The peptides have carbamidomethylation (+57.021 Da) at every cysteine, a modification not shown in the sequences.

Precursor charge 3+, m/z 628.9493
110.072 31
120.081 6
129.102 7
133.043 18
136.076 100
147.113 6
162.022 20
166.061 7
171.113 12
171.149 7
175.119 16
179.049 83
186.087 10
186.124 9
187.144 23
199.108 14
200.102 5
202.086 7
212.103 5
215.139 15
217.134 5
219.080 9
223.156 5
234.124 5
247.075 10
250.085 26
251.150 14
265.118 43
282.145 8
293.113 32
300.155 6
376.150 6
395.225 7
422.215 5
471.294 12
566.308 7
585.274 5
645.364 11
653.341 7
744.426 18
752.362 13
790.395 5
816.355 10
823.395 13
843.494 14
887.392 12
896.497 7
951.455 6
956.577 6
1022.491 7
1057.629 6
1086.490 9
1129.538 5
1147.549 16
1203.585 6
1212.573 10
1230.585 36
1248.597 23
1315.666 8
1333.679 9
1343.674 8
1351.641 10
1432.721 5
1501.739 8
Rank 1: YETLYEAQAGNWM[Oxidation]HR
Certainty: strong, 90%
Close rivals: n/a
Formula: C83H117N23O26S; Theoretical neutral mass: 1883.8261 Da; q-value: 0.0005; From protein: choline-phosphate cytidylyltransferase (LOC118262810, A0A9R0EXQ9); Position in protein: 355-369; Neutral mass: 1883.826 Da; Order taken from the database: Y1-E2, T3-E6, A7-Q8, G10-H14
Peak labels:
- 136.076: Y immonium
- 265.118: a2
- 293.113: b2
- 110.072: H immonium
- 175.119: y1
- 752.362: y6-CH4SO
- 823.395: y7-CH4SO
- 887.392: y7
- 816.355: y6
- 1086.490: y9
- 1022.491: y9-CH4SO
- 951.455: y8-CH4SO
- 376.150: b3-H2O

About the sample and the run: The study covers Spodoptera frugiperda and Trichoplusia ni. enzyme=trypsin. Multiply charged fragments may be listed at their singly charged m/z, since the data were charge-deconvoluted.